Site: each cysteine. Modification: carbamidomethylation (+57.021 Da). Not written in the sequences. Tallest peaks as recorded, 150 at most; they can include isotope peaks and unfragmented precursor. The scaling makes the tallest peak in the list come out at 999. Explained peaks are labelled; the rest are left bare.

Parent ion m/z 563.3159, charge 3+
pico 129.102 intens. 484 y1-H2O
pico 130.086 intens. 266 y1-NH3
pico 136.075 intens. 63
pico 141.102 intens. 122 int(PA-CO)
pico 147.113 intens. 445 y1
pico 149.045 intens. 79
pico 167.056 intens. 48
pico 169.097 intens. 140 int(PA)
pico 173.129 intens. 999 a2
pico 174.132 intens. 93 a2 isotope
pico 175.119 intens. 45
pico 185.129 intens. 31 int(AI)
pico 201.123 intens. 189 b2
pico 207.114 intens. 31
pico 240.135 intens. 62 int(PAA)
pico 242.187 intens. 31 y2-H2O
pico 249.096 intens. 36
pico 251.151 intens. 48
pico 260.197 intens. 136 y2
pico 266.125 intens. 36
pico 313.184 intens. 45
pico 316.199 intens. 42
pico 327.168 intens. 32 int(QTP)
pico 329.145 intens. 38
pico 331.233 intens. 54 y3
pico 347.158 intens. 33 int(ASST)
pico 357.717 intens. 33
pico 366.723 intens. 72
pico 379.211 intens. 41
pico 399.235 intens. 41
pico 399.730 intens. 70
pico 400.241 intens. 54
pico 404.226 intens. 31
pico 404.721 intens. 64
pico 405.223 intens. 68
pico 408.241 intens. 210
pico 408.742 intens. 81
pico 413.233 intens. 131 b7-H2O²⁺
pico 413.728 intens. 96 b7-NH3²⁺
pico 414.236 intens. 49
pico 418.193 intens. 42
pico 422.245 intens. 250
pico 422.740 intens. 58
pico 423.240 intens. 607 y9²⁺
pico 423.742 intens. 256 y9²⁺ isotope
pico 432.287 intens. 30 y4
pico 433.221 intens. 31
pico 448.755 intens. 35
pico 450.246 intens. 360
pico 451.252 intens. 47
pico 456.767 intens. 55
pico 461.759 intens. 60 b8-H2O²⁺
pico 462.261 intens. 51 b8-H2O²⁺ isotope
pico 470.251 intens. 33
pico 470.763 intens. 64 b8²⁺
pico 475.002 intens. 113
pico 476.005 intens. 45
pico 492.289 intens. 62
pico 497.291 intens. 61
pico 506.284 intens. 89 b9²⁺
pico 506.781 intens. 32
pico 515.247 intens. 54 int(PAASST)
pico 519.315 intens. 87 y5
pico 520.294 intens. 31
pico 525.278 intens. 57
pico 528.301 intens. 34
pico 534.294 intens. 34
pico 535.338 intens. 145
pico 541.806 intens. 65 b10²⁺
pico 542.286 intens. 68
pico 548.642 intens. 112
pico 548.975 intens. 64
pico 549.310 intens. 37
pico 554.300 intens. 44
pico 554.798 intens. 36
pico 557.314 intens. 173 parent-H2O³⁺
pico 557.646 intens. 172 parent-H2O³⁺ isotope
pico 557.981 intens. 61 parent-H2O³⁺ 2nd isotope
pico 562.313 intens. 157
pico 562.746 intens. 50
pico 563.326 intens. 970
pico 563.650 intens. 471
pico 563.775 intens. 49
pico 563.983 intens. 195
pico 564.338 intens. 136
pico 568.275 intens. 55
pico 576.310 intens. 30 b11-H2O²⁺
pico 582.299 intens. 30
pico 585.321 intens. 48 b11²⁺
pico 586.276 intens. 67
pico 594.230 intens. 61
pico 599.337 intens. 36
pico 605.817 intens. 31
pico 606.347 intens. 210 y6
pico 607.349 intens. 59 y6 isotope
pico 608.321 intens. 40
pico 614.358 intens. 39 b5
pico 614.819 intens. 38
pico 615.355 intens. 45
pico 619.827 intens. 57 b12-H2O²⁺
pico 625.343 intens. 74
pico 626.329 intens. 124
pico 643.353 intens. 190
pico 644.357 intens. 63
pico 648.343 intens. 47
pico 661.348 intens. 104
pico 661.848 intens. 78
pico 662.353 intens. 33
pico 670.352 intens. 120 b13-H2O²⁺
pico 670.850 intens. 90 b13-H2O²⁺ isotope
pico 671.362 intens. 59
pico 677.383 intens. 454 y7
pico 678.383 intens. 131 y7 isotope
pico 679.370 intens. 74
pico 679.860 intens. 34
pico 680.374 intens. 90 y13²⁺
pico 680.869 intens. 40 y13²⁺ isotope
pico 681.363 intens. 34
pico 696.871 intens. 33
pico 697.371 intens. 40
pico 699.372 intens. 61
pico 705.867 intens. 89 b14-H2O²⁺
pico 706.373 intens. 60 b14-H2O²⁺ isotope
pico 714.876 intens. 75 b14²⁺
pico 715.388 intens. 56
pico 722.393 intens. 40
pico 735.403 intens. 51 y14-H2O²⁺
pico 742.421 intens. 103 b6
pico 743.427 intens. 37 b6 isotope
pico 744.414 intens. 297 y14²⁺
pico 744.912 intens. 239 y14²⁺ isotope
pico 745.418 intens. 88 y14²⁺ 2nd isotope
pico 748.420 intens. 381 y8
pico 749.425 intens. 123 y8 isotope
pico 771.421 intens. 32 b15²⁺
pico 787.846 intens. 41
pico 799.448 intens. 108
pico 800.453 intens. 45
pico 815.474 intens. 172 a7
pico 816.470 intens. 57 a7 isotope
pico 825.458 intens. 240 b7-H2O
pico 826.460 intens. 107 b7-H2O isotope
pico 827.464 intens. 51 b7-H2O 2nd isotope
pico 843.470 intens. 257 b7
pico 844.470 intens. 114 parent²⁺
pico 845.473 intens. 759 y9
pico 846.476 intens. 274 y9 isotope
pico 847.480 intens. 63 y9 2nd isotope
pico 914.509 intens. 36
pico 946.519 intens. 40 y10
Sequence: SLKREQTPAASSTAIK [firm]
Modifications: none | Chemical formula: C71H126N22O25 | Precursor error: -0.3 ppm | Bond coverage: 13 of 15 | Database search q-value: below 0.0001

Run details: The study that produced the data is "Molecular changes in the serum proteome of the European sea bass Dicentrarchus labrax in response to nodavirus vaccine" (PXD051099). Sample origin: Dicentrarchus labrax. Sample conditions: material: blood serum. The protein sample was treated with trypsin for digestion. The peptides were measured on Orbitrap Exploris 480.